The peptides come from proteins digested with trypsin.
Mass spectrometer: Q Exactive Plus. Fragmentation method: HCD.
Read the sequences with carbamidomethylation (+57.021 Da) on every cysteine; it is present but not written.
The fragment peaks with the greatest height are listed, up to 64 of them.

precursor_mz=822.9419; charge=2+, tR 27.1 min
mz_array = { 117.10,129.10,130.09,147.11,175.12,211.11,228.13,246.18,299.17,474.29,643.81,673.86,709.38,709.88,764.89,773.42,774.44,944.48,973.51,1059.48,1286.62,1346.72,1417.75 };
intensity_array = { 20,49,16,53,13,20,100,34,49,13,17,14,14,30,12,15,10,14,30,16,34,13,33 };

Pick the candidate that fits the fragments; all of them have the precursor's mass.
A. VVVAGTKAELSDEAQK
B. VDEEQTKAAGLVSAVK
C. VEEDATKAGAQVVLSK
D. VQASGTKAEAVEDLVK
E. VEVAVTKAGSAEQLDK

Answer: D (VQASGTKAEAVEDLVK). Matching b and y ions: 2 for A, 3 for B, 2 for C, 12 for D and 2 for E.

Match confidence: firm, 99%
Explained peaks: 147.11 = y1, 246.18 = y2, 474.29 = y4, 973.51 = y9, 1346.72 = y13, 673.86 = y13++, 1417.75 = y14, 709.38 = y14++, 228.13 = b2, 299.17 = b3, 1286.62 = b13, 643.81 = b13++, 129.10 = y1-H2O, 130.09 = y1-NH3, 764.89 = y15-NH3++, 211.11 = b2-NH3